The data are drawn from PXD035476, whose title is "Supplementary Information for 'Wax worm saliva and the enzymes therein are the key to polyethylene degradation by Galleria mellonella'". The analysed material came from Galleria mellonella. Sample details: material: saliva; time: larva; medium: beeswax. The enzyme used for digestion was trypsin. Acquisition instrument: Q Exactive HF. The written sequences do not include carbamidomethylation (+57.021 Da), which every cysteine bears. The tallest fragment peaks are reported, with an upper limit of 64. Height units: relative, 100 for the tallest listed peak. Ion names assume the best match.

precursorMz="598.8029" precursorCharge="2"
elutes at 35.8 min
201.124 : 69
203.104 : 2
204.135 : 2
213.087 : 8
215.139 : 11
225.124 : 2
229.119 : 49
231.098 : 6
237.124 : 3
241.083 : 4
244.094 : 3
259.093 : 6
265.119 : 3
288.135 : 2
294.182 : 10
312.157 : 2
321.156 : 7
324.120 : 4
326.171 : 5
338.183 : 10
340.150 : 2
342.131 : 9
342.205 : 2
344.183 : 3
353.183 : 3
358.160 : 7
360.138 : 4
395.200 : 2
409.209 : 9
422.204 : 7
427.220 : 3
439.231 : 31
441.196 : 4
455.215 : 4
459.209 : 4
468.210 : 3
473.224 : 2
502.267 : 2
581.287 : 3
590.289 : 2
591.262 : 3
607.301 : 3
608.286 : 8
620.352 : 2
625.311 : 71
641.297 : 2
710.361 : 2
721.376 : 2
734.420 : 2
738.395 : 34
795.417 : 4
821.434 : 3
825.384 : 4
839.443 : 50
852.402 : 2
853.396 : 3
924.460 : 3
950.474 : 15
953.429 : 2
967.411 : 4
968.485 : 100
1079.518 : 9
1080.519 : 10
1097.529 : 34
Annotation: 338.18 (y2); 439.23 (y3); 625.31 (y4); 738.40 (y5); 839.44 (y6); 968.49 (y7); 1097.53 (y8); 229.12 (b2); 358.16 (b3); 459.21 (b4); 321.16 (y2-NH3); 422.20 (y3-NH3); 607.30 (y4-H2O); 608.29 (y4-NH3); 821.43 (y6-H2O); 950.47 (y7-H2O); 1079.52 (y8-H2O); 340.15 (b3-H2O); 441.20 (b4-H2O); 201.12 (a2); 590.29 (parent-NH3²⁺); 203.10 (int(ET-CO)); 213.09 (int(ET-H2O)); 215.14 (int(TL)); 231.10 (int(ET)); 237.12 (int(TY-CO)); 241.08 (int(EE-H2O)); 259.09 (int(EE)); 265.12 (int(TY)); 288.14 (int(WT)); 326.17 (int(ETL-H2O)); 342.13 (int(EET-H2O)); 344.18 (int(ETL)); 360.14 (int(EET)); 473.22 (int(EETL)); 502.27 (int(TLWT)); 1080.52 (y8-H2O iso1)
Call: VEETLWTYR
How sure: 99%
Modified residues: none; Calculated monoisotopic mass: 1195.5873 Da; Share of listed intensity explained: 87%; Backbone bonds with an ion: 7 of 8; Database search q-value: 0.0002; Protein match: Cathepsin L-like proteinase (LOC113511010, A0A6J1WAM9); Organism: Galleria mellonella; Neutral mass: 1195.591 Da; Residues whose order the peaks leave open: Y8-R9